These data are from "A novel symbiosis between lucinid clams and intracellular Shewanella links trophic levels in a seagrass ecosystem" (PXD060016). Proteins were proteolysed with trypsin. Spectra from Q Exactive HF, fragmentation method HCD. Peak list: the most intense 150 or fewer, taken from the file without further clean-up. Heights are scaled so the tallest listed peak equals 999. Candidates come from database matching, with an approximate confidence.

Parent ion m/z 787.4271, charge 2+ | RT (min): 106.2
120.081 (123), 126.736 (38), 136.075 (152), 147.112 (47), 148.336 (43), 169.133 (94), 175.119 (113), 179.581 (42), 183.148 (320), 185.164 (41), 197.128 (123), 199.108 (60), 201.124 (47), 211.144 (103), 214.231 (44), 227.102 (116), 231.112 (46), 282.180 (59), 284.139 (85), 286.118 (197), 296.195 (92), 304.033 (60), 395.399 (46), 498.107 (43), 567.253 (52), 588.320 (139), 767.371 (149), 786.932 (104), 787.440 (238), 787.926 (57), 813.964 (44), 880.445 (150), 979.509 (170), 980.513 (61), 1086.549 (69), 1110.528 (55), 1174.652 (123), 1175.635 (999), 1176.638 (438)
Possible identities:
#1 GMPIPVVITVYNDR (0.99)
Theoretical neutral mass: 1572.8334 Da; Error: +4.0 ppm; Intensity explained: 68%; From protein: Large ribosomal subunit protein uL11 (rplK, A0A2T3GWI2); Observed mass: 1572.840 Da
Peak assignments: 1175.635 [y10], 1176.638 [y10 iso1], 183.148 [internal PI-CO], 286.118 [b3], 979.509 [y8], 136.075 [immonium Y], 880.445 [y7], 767.371 [y6], 588.320 [y10++], 197.128 [internal PV], 175.119 [y1], 211.144 [internal PI], 169.133 [internal PV-CO], 296.195 [internal PVV], 980.513 [y8 iso1], 567.253 [y4], 201.124 [internal TV]